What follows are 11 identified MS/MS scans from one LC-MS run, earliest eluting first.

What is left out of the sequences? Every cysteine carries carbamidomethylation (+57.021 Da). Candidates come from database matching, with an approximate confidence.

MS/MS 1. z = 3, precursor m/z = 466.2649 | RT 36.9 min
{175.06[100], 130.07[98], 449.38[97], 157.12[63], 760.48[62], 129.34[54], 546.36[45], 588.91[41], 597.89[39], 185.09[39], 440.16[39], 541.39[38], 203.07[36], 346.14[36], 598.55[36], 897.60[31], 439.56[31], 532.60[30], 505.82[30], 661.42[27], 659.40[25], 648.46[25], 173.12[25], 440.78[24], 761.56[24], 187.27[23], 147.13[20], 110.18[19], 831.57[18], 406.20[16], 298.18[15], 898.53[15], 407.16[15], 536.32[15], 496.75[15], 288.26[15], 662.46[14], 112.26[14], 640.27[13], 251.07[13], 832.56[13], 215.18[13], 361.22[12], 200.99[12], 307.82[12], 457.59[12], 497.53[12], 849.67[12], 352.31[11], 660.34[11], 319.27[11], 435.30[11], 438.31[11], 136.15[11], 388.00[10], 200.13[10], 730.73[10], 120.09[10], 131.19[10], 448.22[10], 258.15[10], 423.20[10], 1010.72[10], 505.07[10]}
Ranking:
- TTLALHTIAEAQK (firm)
Modified residues: none | Error: +0.5 ppm | Stretches of unproven order: A9-E10, A11-Q12
Ion assignments:
{175.06[100] "a2", 130.07[98] "?", 449.38[97] "y8^2+", 157.12[63] "?", 760.48[62] "y7", 129.34[54] "?", 546.36[45] "y5", 588.91[41] "?", 597.89[39] "y11^2+", 185.09[39] "b2-H2O", 440.16[39] "?", 541.39[38] "y10^2+", 203.07[36] "b2", 346.14[36] "y3", 598.55[36] "?", 897.60[31] "y8", 439.56[31] "?", 532.60[30] "?", 505.82[30] "y9^2+", 661.42[27] "?", 659.40[25] "y6", 648.46[25] "y12^2+", 173.12[25] "?", 440.78[24] "?", 761.56[24] "y7 13C", 187.27[23] "?", 147.13[20] "y1", 110.18[19] "imm H", 831.57[18] "?", 406.20[16] "?", 298.18[15] "b3-H2O", 898.53[15] "y8 13C", 407.16[15] "?", 536.32[15] "?", 496.75[15] "?", 288.26[15] "a3", 662.46[14] "?", 112.26[14] "?", 640.27[13] "?", 251.07[13] "?", 832.56[13] "?", 215.18[13] "?", 361.22[12] "?", 200.99[12] "?", 307.82[12] "?", 457.59[12] "?", 497.53[12] "?", 849.67[12] "?", 352.31[11] "?", 660.34[11] "y6 13C", 319.27[11] "b6^2+", 435.30[11] "?", 438.31[11] "?", 136.15[11] "?", 388.00[10] "?", 200.13[10] "?", 730.73[10] "?", 120.09[10] "?", 131.19[10] "?", 448.22[10] "?", 258.15[10] "y2-NH3", 423.20[10] "?", 1010.72[10] "y9", 505.07[10] "?"}

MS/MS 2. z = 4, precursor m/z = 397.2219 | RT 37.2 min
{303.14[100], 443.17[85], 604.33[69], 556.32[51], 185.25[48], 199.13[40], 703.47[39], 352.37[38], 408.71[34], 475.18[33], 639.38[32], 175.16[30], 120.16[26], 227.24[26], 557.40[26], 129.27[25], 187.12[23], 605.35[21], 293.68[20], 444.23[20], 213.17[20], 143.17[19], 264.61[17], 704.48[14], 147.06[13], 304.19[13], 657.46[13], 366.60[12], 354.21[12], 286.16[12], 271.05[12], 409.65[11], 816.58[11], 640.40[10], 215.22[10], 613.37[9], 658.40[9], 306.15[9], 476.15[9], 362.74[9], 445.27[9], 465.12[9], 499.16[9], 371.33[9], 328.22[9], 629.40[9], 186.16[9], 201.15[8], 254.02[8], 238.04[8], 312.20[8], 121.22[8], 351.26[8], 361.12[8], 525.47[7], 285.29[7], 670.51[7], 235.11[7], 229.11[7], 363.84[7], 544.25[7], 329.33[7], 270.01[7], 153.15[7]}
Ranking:
- NRGDLTILVEGDKR (firm)
Modified residues: none | Error: +0.1 ppm | Stretches of unproven order: N1-R2, L5-T6, G11-D12
Ion assignments:
{303.14[100] "y2", 443.17[85] "b4", 604.33[69] "y5", 556.32[51] "b5 or b10^2+", 185.25[48] "?", 199.13[40] "?", 703.47[39] "y6", 352.37[38] "y6^2+", 408.71[34] "y7^2+", 475.18[33] "y4", 639.38[32] "b6-H2O", 175.16[30] "y1", 120.16[26] "?", 227.24[26] "?", 557.40[26] "?", 129.27[25] "?", 187.12[23] "?", 605.35[21] "y5 13C", 293.68[20] "?", 444.23[20] "b4 13C", 213.17[20] "?", 143.17[19] "?", 264.61[17] "?", 704.48[14] "y6 13C", 147.06[13] "?", 304.19[13] "?", 657.46[13] "b6", 366.60[12] "?", 354.21[12] "?", 286.16[12] "y2-NH3", 271.05[12] "b2", 409.65[11] "?", 816.58[11] "y7", 640.40[10] "b6-H2O 13C", 215.22[10] "?", 613.37[9] "?", 658.40[9] "?", 306.15[9] "?", 476.15[9] "y4 13C", 362.74[9] "?", 445.27[9] "?", 465.12[9] "?", 499.16[9] "?", 371.33[9] "?", 328.22[9] "b3", 629.40[9] "?", 186.16[9] "?", 201.15[8] "?", 254.02[8] "?", 238.04[8] "?", 312.20[8] "?", 121.22[8] "?", 351.26[8] "?", 361.12[8] "?", 525.47[7] "?", 285.29[7] "y2-H2O", 670.51[7] "?", 235.11[7] "?", 229.11[7] "?", 363.84[7] "?", 544.25[7] "?", 329.33[7] "?", 270.01[7] "?", 153.15[7] "?"}

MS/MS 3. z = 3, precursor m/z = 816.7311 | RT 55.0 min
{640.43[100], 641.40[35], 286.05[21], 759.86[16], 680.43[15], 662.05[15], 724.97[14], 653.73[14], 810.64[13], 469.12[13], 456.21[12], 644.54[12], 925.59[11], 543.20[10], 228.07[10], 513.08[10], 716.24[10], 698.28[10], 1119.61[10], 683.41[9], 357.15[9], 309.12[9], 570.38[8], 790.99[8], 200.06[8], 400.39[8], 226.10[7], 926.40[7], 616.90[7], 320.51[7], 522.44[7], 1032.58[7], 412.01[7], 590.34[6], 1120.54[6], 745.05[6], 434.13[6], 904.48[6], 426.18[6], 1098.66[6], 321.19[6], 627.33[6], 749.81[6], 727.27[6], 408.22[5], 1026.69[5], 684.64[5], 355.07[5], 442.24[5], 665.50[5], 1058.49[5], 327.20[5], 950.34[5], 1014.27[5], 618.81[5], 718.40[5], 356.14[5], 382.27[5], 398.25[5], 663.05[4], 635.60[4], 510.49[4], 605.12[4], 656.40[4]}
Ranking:
- (pyro)-QAAQSQTAQTGAPQTADGIPSPSPR (good)
Modified residues: cyclisation to pyroglutamate on the N-terminus | Error: +1.5 ppm | Stretches of unproven order: Q1-Q4, Q6-T7, A8-A12, P13-A16, D17-I19, P22-R25
Ion assignments:
{640.43[100] "y6", 641.40[35] "y6 13C", 286.05[21] "?", 759.86[16] "?", 680.43[15] "?", 662.05[15] "y13^2+", 724.97[14] "?", 653.73[14] "?", 810.64[13] "?", 469.12[13] "b5", 456.21[12] "y4", 644.54[12] "?", 925.59[11] "y9", 543.20[10] "y5", 228.07[10] "?", 513.08[10] "?", 716.24[10] "?", 698.28[10] "b7", 1119.61[10] "?", 683.41[9] "?", 357.15[9] "?", 309.12[9] "?", 570.38[8] "?", 790.99[8] "?", 200.06[8] "?", 400.39[8] "?", 226.10[7] "a3", 926.40[7] "?", 616.90[7] "?", 320.51[7] "?", 522.44[7] "?", 1032.58[7] "?", 412.01[7] "?", 590.34[6] "?", 1120.54[6] "?", 745.05[6] "?", 434.13[6] "?", 904.48[6] "?", 426.18[6] "?", 1098.66[6] "?", 321.19[6] "?", 627.33[6] "?", 749.81[6] "?", 727.27[6] "?", 408.22[5] "?", 1026.69[5] "?", 684.64[5] "?", 355.07[5] "?", 442.24[5] "?", 665.50[5] "?", 1058.49[5] "?", 327.20[5] "?", 950.34[5] "?", 1014.27[5] "?", 618.81[5] "?", 718.40[5] "?", 356.14[5] "?", 382.27[5] "b4", 398.25[5] "?", 663.05[4] "?", 635.60[4] "?", 510.49[4] "?", 605.12[4] "?", 656.40[4] "?"}

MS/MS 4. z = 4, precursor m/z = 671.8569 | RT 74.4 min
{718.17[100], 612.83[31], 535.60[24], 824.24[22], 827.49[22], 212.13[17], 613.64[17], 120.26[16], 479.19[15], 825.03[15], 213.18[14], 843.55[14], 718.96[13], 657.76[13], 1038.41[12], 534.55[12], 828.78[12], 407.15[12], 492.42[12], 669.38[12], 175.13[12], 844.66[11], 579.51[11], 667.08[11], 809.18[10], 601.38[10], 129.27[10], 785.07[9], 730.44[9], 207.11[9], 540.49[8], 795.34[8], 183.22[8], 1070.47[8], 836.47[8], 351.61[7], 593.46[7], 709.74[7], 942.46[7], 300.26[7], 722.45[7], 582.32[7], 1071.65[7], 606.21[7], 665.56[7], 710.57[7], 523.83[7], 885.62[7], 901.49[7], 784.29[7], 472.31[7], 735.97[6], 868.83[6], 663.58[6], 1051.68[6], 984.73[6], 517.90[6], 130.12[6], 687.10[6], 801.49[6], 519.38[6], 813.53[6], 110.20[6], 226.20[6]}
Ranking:
- AMERLPEPNPDPLGVPDAILMRPR (good)
Modified residues: none | Error: +1.7 ppm | Stretches of unproven order: A1-L5, P6-E7, P8-N9, P10-D11, G14-V15, P16-P23
Ion assignments:
{718.17[100] "y13^2+", 612.83[31] "y11^2+", 535.60[24] "?", 824.24[22] "y15^2+", 827.49[22] "b7", 212.13[17] "?", 613.64[17] "?", 120.26[16] "?", 479.19[15] "y13^3+", 825.03[15] "?", 213.18[14] "?", 843.55[14] "?", 718.96[13] "?", 657.76[13] "?", 1038.41[12] "b9", 534.55[12] "?", 828.78[12] "?", 407.15[12] "?", 492.42[12] "?", 669.38[12] "y12^2+", 175.13[12] "y1", 844.66[11] "?", 579.51[11] "?", 667.08[11] "?", 809.18[10] "b15^2+", 601.38[10] "b5", 129.27[10] "?", 785.07[9] "?", 730.44[9] "?", 207.11[9] "?", 540.49[8] "?", 795.34[8] "?", 183.22[8] "?", 1070.47[8] "?", 836.47[8] "?", 351.61[7] "?", 593.46[7] "?", 709.74[7] "?", 942.46[7] "?", 300.26[7] "?", 722.45[7] "?", 582.32[7] "?", 1071.65[7] "?", 606.21[7] "?", 665.56[7] "?", 710.57[7] "?", 523.83[7] "?", 885.62[7] "?", 901.49[7] "?", 784.29[7] "?", 472.31[7] "?", 735.97[6] "?", 868.83[6] "?", 663.58[6] "?", 1051.68[6] "?", 984.73[6] "?", 517.90[6] "?", 130.12[6] "?", 687.10[6] "?", 801.49[6] "?", 519.38[6] "?", 813.53[6] "?", 110.20[6] "?", 226.20[6] "?"}

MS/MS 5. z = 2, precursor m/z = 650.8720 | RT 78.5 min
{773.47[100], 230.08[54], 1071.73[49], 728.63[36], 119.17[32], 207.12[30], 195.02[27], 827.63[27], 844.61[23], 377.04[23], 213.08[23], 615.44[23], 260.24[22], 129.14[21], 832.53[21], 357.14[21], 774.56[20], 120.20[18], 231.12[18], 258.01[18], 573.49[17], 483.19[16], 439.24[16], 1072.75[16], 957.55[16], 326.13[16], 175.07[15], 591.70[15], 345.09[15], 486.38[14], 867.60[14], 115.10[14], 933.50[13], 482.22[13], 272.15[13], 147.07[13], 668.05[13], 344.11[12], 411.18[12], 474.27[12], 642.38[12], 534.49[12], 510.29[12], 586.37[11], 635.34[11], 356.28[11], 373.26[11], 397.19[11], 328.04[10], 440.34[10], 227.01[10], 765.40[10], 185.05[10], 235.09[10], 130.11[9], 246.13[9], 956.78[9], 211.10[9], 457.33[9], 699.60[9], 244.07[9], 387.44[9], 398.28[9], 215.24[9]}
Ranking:
- TQDEVIEIILK (firm)
Modified residues: none | Error: +0.7 ppm | Stretches of unproven order: T1-Q2
Ion assignments:
{773.47[100] "?", 230.08[54] "b2", 1071.73[49] "y9", 728.63[36] "y6", 119.17[32] "?", 207.12[30] "?", 195.02[27] "?", 827.63[27] "y7", 844.61[23] "?", 377.04[23] "?", 213.08[23] "b2-NH3", 615.44[23] "y5", 260.24[22] "y2", 129.14[21] "y1-H2O", 832.53[21] "?", 357.14[21] "?", 774.56[20] "?", 120.20[18] "?", 231.12[18] "?", 258.01[18] "?", 573.49[17] "?", 483.19[16] "?", 439.24[16] "?", 1072.75[16] "y9 13C", 957.55[16] "?", 326.13[16] "?", 175.07[15] "?", 591.70[15] "?", 345.09[15] "b3", 486.38[14] "y4", 867.60[14] "?", 115.10[14] "?", 933.50[13] "?", 482.22[13] "?", 272.15[13] "?", 147.07[13] "y1", 668.05[13] "?", 344.11[12] "?", 411.18[12] "?", 474.27[12] "b4", 642.38[12] "?", 534.49[12] "?", 510.29[12] "?", 586.37[11] "?", 635.34[11] "?", 356.28[11] "?", 373.26[11] "y3", 397.19[11] "?", 328.04[10] "?", 440.34[10] "?", 227.01[10] "?", 765.40[10] "?", 185.05[10] "?", 235.09[10] "?", 130.11[9] "?", 246.13[9] "?", 956.78[9] "y8", 211.10[9] "?", 457.33[9] "?", 699.60[9] "?", 244.07[9] "?", 387.44[9] "?", 398.28[9] "?", 215.24[9] "?"}

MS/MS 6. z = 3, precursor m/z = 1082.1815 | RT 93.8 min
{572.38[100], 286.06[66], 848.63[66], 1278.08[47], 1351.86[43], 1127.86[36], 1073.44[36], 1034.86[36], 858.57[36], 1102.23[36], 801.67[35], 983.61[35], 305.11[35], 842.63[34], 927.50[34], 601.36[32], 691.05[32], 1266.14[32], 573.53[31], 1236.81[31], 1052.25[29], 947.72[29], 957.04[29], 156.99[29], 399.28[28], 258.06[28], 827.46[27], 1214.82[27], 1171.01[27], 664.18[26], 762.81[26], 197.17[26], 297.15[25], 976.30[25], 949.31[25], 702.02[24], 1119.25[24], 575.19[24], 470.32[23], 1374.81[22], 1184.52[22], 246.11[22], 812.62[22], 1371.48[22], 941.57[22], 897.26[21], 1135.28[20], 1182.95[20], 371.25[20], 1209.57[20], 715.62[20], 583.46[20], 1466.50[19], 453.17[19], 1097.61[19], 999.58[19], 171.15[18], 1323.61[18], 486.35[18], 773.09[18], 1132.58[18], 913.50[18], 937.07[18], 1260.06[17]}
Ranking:
- GVEIVDLTRPDECCGFGGTFSVFEPAVSAK (good)
Modified residues: only the fixed ones | Error: +0.3 ppm | Stretches of unproven order: G1-V2, V5-L7, P10-F20, F23-E24, P25-V27, S28-K30
Ion assignments:
{572.38[100] "y6", 286.06[66] "b3", 848.63[66] "y8", 1278.08[47] "?", 1351.86[43] "?", 1127.86[36] "?", 1073.44[36] "?", 1034.86[36] "y10", 858.57[36] "?", 1102.23[36] "?", 801.67[35] "?", 983.61[35] "b9", 305.11[35] "y3", 842.63[34] "b15-H2O^2+", 927.50[34] "?", 601.36[32] "?", 691.05[32] "?", 1266.14[32] "?", 573.53[31] "y6 13C", 1236.81[31] "?", 1052.25[29] "?", 947.72[29] "y9", 957.04[29] "?", 156.99[29] "b2", 399.28[28] "b4", 258.06[28] "a3", 827.46[27] "b8", 1214.82[27] "?", 1171.01[27] "?", 664.18[26] "?", 762.81[26] "?", 197.17[26] "?", 297.15[25] "?", 976.30[25] "?", 949.31[25] "?", 702.02[24] "?", 1119.25[24] "?", 575.19[24] "?", 470.32[23] "a5", 1374.81[22] "?", 1184.52[22] "?", 246.11[22] "?", 812.62[22] "?", 1371.48[22] "?", 941.57[22] "?", 897.26[21] "?", 1135.28[20] "?", 1182.95[20] "?", 371.25[20] "a4", 1209.57[20] "y22^2+", 715.62[20] "?", 583.46[20] "?", 1466.50[19] "?", 453.17[19] "?", 1097.61[19] "?", 999.58[19] "?", 171.15[18] "?", 1323.61[18] "?", 486.35[18] "?", 773.09[18] "?", 1132.58[18] "?", 913.50[18] "?", 937.07[18] "?", 1260.06[17] "y23^2+"}

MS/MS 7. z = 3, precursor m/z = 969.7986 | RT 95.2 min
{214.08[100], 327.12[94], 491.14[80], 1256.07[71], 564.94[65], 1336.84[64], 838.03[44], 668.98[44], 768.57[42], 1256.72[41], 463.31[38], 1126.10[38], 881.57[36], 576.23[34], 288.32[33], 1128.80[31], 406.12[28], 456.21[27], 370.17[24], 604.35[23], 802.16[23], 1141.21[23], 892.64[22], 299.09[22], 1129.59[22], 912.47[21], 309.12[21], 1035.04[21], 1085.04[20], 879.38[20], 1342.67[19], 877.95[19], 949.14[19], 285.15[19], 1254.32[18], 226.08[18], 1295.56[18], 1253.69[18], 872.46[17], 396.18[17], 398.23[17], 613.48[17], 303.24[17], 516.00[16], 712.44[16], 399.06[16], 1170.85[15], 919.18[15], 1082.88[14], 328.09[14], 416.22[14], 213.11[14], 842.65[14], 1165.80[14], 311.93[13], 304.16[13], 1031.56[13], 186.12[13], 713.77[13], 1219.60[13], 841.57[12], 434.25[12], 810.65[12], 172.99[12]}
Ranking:
- VNLAPYSFFNAVGGEPDMVMFSSSGRK (good)
Modified residues: none | Error: +0.3 ppm | Stretches of unproven order: V1-N2, P5-F8, F9-N10, V12-G14, E15-M20, F21-G25, R26-K27
Ion assignments:
{214.08[100] "b2", 327.12[94] "b3", 491.14[80] "y13^3+", 1256.07[71] "y23^2+", 564.94[65] "?", 1336.84[64] "?", 838.03[44] "?", 668.98[44] "?", 768.57[42] "y7", 1256.72[41] "?", 463.31[38] "?", 1126.10[38] "?", 881.57[36] "?", 576.23[34] "?", 288.32[33] "?", 1128.80[31] "?", 406.12[28] "?", 456.21[27] "?", 370.17[24] "?", 604.35[23] "y6-NH3", 802.16[23] "?", 1141.21[23] "?", 892.64[22] "b8", 299.09[22] "?", 1129.59[22] "?", 912.47[21] "?", 309.12[21] "?", 1035.04[21] "?", 1085.04[20] "?", 879.38[20] "?", 1342.67[19] "?", 877.95[19] "y17^2+", 949.14[19] "?", 285.15[19] "y2-H2O", 1254.32[18] "?", 226.08[18] "?", 1295.56[18] "?", 1253.69[18] "?", 872.46[17] "?", 396.18[17] "?", 398.23[17] "b4", 613.48[17] "?", 303.24[17] "y2", 516.00[16] "?", 712.44[16] "?", 399.06[16] "?", 1170.85[15] "?", 919.18[15] "?", 1082.88[14] "?", 328.09[14] "?", 416.22[14] "?", 213.11[14] "?", 842.65[14] "y16^2+", 1165.80[14] "?", 311.93[13] "?", 304.16[13] "?", 1031.56[13] "?", 186.12[13] "a2", 713.77[13] "?", 1219.60[13] "?", 841.57[12] "?", 434.25[12] "?", 810.65[12] "?", 172.99[12] "?"}

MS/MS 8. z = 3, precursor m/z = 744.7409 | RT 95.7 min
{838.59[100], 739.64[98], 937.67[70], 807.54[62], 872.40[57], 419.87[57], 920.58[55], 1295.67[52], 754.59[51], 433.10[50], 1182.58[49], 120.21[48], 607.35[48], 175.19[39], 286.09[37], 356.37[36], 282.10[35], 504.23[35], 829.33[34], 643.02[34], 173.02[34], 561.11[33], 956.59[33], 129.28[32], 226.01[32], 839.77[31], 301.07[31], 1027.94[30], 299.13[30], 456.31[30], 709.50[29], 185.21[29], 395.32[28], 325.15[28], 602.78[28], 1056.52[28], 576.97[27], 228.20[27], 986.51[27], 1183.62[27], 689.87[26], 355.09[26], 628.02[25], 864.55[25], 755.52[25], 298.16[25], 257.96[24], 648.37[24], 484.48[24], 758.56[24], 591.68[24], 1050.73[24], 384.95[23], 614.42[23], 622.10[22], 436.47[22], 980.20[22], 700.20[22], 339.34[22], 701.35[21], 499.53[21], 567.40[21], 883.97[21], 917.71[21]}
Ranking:
- LRDLAGLVVIDFIDMEEKR (firm)
Modified residues: none | Error: +1.1 ppm | Stretches of unproven order: L1-L7, D11-F12, D14-K18
Ion assignments:
{838.59[100] "b8", 739.64[98] "b7", 937.67[70] "b9", 807.54[62] "y6", 872.40[57] "?", 419.87[57] "b8^2+", 920.58[55] "y7", 1295.67[52] "y10", 754.59[51] "?", 433.10[50] "?", 1182.58[49] "y9", 120.21[48] "imm F", 607.35[48] "?", 175.19[39] "y1", 286.09[37] "?", 356.37[36] "?", 282.10[35] "?", 504.23[35] "?", 829.33[34] "?", 643.02[34] "?", 173.02[34] "?", 561.11[33] "?", 956.59[33] "b17-H2O^2+", 129.28[32] "?", 226.01[32] "?", 839.77[31] "b8 13C", 301.07[31] "?", 1027.94[30] "?", 299.13[30] "?", 456.31[30] "?", 709.50[29] "?", 185.21[29] "?", 395.32[28] "y9^3+ or y6-H2O^2+", 325.15[28] "?", 602.78[28] "?", 1056.52[28] "?", 576.97[27] "?", 228.20[27] "?", 986.51[27] "?", 1183.62[27] "y9 13C", 689.87[26] "?", 355.09[26] "?", 628.02[25] "?", 864.55[25] "?", 755.52[25] "?", 298.16[25] "?", 257.96[24] "?", 648.37[24] "y10^2+", 484.48[24] "?", 758.56[24] "?", 591.68[24] "y9^2+", 1050.73[24] "b10", 384.95[23] "?", 614.42[23] "?", 622.10[22] "?", 436.47[22] "?", 980.20[22] "?", 700.20[22] "?", 339.34[22] "?", 701.35[21] "?", 499.53[21] "?", 567.40[21] "?", 883.97[21] "?", 917.71[21] "?"}

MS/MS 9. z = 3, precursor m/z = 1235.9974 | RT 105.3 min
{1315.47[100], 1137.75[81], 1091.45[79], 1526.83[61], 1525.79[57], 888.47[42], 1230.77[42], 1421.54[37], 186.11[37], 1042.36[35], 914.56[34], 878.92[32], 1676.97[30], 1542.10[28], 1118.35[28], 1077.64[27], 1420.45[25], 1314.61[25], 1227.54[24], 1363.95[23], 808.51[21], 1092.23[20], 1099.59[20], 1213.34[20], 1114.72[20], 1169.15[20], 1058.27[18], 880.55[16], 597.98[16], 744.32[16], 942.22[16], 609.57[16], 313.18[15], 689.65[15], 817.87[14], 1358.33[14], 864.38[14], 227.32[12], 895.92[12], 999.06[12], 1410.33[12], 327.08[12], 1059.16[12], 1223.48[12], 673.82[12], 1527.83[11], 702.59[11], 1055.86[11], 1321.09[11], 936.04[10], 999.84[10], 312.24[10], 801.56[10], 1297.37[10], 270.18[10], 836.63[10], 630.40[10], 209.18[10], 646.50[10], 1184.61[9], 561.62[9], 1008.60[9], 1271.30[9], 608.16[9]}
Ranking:
- ANIGPGDEIIVSTIEHHANIVPWQLLAQATGATIR (good)
Modified residues: none | Error: +1.8 ppm | Stretches of unproven order: A1-N2, I3-P5, G6-I9, S12-E15, H16-V21, P22-Q24, A27-R35
Ion assignments:
{1315.47[100] "?", 1137.75[81] "?", 1091.45[79] "b21^2+", 1526.83[61] "y14 13C", 1525.79[57] "y14", 888.47[42] "y9", 1230.77[42] "?", 1421.54[37] "?", 186.11[37] "b2", 1042.36[35] "?", 914.56[34] "?", 878.92[32] "?", 1676.97[30] "?", 1542.10[28] "?", 1118.35[28] "?", 1077.64[27] "?", 1420.45[25] "y26^2+", 1314.61[25] "y24^2+", 1227.54[24] "?", 1363.95[23] "y25^2+", 808.51[21] "?", 1092.23[20] "?", 1099.59[20] "y20^2+", 1213.34[20] "?", 1114.72[20] "y11", 1169.15[20] "?", 1058.27[18] "?", 880.55[16] "?", 597.98[16] "?", 744.32[16] "?", 942.22[16] "?", 609.57[16] "?", 313.18[15] "?", 689.65[15] "?", 817.87[14] "?", 1358.33[14] "?", 864.38[14] "?", 227.32[12] "b5^2+", 895.92[12] "?", 999.06[12] "?", 1410.33[12] "?", 327.08[12] "?", 1059.16[12] "?", 1223.48[12] "?", 673.82[12] "?", 1527.83[11] "?", 702.59[11] "?", 1055.86[11] "?", 1321.09[11] "?", 936.04[10] "?", 999.84[10] "?", 312.24[10] "?", 801.56[10] "?", 1297.37[10] "?", 270.18[10] "y2-H2O", 836.63[10] "?", 630.40[10] "?", 209.18[10] "?", 646.50[10] "?", 1184.61[9] "?", 561.62[9] "?", 1008.60[9] "?", 1271.30[9] "?", 608.16[9] "?"}

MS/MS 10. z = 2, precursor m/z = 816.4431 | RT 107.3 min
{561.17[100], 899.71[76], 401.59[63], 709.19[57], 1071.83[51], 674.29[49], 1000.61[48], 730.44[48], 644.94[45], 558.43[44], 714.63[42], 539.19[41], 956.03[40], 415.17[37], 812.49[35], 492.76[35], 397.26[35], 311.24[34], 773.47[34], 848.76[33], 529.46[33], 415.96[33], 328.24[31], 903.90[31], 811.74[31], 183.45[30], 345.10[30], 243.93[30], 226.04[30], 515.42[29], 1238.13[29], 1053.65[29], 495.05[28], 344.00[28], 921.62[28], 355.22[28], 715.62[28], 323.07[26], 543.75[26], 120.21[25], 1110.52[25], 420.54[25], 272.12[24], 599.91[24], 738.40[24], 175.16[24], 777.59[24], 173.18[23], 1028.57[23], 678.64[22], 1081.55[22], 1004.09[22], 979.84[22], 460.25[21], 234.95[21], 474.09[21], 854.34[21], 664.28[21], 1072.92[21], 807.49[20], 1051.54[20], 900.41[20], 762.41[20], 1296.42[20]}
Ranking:
- GFLDGAATAIADQLLR (firm)
Modified residues: none | Error: +2.3 ppm | Stretches of unproven order: G1-F2, L3-A6, A9-D12
Ion assignments:
{561.17[100] "b6", 899.71[76] "y8", 401.59[63] "y3", 709.19[57] "?", 1071.83[51] "y10", 674.29[49] "?", 1000.61[48] "y9", 730.44[48] "?", 644.94[45] "?", 558.43[44] "?", 714.63[42] "y14^2+", 539.19[41] "?", 956.03[40] "?", 415.17[37] "?", 812.49[35] "?", 492.76[35] "?", 397.26[35] "?", 311.24[34] "?", 773.47[34] "?", 848.76[33] "?", 529.46[33] "y4", 415.96[33] "?", 328.24[31] "?", 903.90[31] "?", 811.74[31] "?", 183.45[30] "?", 345.10[30] "?", 243.93[30] "?", 226.04[30] "?", 515.42[29] "?", 1238.13[29] "?", 1053.65[29] "y10-H2O", 495.05[28] "?", 344.00[28] "?", 921.62[28] "?", 355.22[28] "?", 715.62[28] "?", 323.07[26] "?", 543.75[26] "?", 120.21[25] "imm F", 1110.52[25] "?", 420.54[25] "?", 272.12[24] "?", 599.91[24] "?", 738.40[24] "?", 175.16[24] "y1", 777.59[24] "?", 173.18[23] "?", 1028.57[23] "?", 678.64[22] "?", 1081.55[22] "?", 1004.09[22] "?", 979.84[22] "?", 460.25[21] "?", 234.95[21] "?", 474.09[21] "?", 854.34[21] "?", 664.28[21] "?", 1072.92[21] "y10 13C", 807.49[20] "precursor-H2O^2+", 1051.54[20] "?", 900.41[20] "?", 762.41[20] "?", 1296.42[20] "?"}

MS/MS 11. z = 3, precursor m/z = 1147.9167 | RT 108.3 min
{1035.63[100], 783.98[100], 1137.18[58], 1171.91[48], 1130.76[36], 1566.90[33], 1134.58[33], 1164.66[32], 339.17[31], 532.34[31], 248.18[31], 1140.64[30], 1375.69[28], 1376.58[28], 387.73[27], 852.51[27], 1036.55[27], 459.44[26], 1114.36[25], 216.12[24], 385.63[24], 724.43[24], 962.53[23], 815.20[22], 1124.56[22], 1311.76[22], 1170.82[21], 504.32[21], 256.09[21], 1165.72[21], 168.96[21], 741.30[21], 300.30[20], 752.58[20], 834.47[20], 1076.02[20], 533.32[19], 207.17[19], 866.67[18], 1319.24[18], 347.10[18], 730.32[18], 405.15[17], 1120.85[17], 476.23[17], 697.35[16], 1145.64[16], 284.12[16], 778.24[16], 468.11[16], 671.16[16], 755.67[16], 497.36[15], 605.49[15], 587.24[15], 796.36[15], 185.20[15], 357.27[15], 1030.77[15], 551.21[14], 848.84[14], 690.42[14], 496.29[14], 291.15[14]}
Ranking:
- LAVGYTLDEIANDITGGATPASFEPTIDYVVTK (good)
Modified residues: none | Error: +1.3 ppm | Stretches of unproven order: L1-A2, G4-Y5, L7-E9, I10-D13, I14-G17, P20-S22, P25-I27, D28-V31, T32-K33
Ion assignments:
{1035.63[100] "y9", 783.98[100] "y14^2+", 1137.18[58] "?", 1171.91[48] "?", 1130.76[36] "b23-H2O^2+", 1566.90[33] "y14", 1134.58[33] "?", 1164.66[32] "y10", 339.17[31] "?", 532.34[31] "?", 248.18[31] "y2", 1140.64[30] "?", 1375.69[28] "b13", 1376.58[28] "b13 13C", 387.73[27] "?", 852.51[27] "b17^2+", 1036.55[27] "y9 13C", 459.44[26] "?", 1114.36[25] "?", 216.12[24] "?", 385.63[24] "?", 724.43[24] "y6", 962.53[23] "b9", 815.20[22] "b16-H2O^2+", 1124.56[22] "?", 1311.76[22] "y11", 1170.82[21] "?", 504.32[21] "b5", 256.09[21] "?", 1165.72[21] "y10 13C", 168.96[21] "?", 741.30[21] "?", 300.30[20] "?", 752.58[20] "?", 834.47[20] "y15^2+", 1076.02[20] "?", 533.32[19] "?", 207.17[19] "?", 866.67[18] "?", 1319.24[18] "?", 347.10[18] "?", 730.32[18] "?", 405.15[17] "?", 1120.85[17] "?", 476.23[17] "?", 697.35[16] "?", 1145.64[16] "?", 284.12[16] "b3", 778.24[16] "?", 468.11[16] "?", 671.16[16] "?", 755.67[16] "?", 497.36[15] "?", 605.49[15] "b6", 587.24[15] "?", 796.36[15] "?", 185.20[15] "b2", 357.27[15] "?", 1030.77[15] "?", 551.21[14] "?", 848.84[14] "?", 690.42[14] "a7", 496.29[14] "?", 291.15[14] "?"}

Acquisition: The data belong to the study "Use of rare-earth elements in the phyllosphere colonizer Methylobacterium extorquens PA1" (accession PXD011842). The sample under study is from Methylorubrum extorquens PA1. Sample conditions: strain: PA1; material: bacterial cells. Protease: trypsin. Recorded with HCD fragmentation (instrument: Orbitrap Fusion). Fragment m/z values are accurate only to about 0.5.